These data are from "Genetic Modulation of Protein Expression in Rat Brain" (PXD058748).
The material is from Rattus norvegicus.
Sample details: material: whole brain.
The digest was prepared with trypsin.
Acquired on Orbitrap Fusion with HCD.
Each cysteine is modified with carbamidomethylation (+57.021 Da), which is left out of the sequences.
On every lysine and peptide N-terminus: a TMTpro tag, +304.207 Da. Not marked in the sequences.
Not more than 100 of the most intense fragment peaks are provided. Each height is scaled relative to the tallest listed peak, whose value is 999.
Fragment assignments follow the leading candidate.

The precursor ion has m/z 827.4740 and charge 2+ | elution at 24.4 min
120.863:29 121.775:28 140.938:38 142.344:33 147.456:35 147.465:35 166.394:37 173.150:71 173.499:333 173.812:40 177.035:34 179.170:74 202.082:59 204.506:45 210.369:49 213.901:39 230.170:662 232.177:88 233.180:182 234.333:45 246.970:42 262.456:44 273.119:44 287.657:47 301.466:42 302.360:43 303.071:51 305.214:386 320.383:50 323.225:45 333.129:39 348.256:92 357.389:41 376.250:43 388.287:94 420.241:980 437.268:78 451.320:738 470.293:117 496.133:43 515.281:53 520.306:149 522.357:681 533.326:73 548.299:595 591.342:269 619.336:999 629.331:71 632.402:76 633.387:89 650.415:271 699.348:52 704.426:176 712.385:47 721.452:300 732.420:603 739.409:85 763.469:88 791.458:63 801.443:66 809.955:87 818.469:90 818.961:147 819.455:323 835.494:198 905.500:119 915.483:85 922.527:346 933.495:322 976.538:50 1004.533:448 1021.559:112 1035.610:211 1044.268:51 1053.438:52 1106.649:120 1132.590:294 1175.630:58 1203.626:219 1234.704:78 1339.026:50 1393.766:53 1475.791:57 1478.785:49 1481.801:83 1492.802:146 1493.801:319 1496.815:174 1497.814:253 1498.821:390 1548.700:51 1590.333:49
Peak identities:
* 619.336 = b3+
* 420.241 = b1+
* 451.320 = y1+
* 522.357 = y2+
* 732.420 = b4+
* 548.299 = b2+
* 1004.533 = b7+
* 305.214 = tag ion
* 922.527 = y6+
* 819.455 = b5+
* 933.495 = b6+
* 721.452 = y4+
* 1132.590 = b8+
* 650.415 = y3+
* 591.342 = a3+
* 1203.626 = b9+
* 1035.610 = y7+
* 835.494 = y5+
* 704.426 = y4-NH3+
* 520.306 = a2+
* 818.961 = p-NH3++
* 1106.649 = y8+
* 905.500 = y6-NH3+
* 818.469 = p-H2O++
* 633.387 = y3-NH3+
* 915.483 = b6-H2O+
* 1234.704 = y9+
* 632.402 = y3-H2O+
* 801.443 = b5-H2O+
* 791.458 = a5+
* 202.082 = internal SN
* 1175.630 = a9+
* 976.538 = a7+
* 273.119 = internal SNA
Shortlist:
1) DQALSNAQAK: very strong
Modified residues: only the fixed ones
Molecular formula: C58[13C]14H122N16[15N]4O23
Calculated mass: 1652.9343 Da
Error: -0.5 ppm
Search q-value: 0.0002
Source protein: Angiomotin (Amot, A0A0G2JX94)
Residues: 555-564
Taxon: Rattus norvegicus
Observed mass: 1652.933 Da
Stretches of unproven order: none